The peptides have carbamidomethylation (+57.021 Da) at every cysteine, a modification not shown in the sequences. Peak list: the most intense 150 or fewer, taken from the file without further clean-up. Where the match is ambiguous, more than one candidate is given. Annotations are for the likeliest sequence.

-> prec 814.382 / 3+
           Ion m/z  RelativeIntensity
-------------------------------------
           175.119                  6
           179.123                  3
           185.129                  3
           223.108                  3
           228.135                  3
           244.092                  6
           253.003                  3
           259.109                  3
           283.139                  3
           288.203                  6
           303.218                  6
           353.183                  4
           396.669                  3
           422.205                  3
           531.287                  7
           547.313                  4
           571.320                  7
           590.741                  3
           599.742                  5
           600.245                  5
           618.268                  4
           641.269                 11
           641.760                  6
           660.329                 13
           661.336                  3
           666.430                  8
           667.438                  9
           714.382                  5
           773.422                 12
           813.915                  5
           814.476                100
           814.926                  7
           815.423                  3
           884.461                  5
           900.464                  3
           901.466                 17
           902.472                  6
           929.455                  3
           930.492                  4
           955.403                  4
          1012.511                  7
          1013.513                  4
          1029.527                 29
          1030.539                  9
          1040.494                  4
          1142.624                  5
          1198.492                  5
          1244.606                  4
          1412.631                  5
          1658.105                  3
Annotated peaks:
m/z 1029.527: y(8)
m/z 901.466: y(7)
m/z 660.329: y(5)
m/z 773.422: y(6)
m/z 641.269: b(11)-H2O²⁺
m/z 531.287: y(4)
m/z 1012.511: y(8)-NH3
m/z 175.119: y(1)
m/z 641.760: b(11)-NH3²⁺
m/z 288.203: y(2)
m/z 244.092: b(4)-H2O²⁺
m/z 902.472: y(7) 13C
m/z 1198.492: b(10)
m/z 599.742: b(10)²⁺
m/z 1412.631: b(12)
m/z 1142.624: y(9)
m/z 600.245: b(10)²⁺ 13C
m/z 884.461: y(7)-NH3
m/z 1013.513: y(8)-NH3 13C
m/z 955.403: b(8)
m/z 618.268: b(5)
m/z 590.741: b(10)-H2O²⁺
m/z 396.669: b(7)²⁺
m/z 661.336: y(5) 13C
ID: HN[Deamidated]HDLSSYQDTIQQLENELR (confidence 0.90)
Modifications: deamidation on N2; Theoretical neutral mass: 2440.1255 Da; Backbone bonds with an ion: 12 of 19; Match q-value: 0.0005; Organism: Homo sapiens; Stretches of unproven order: H1-L5, Q9-D10, N17-E18

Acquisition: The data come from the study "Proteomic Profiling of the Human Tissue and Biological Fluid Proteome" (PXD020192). Sampled organism(s): Homo sapiens. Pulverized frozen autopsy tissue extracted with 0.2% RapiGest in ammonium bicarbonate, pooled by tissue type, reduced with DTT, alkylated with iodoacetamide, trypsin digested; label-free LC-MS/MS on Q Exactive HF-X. Sample conditions: material: frontal cortex; clinical group: normal. Cleaved with trypsin. Frag. method: HCD.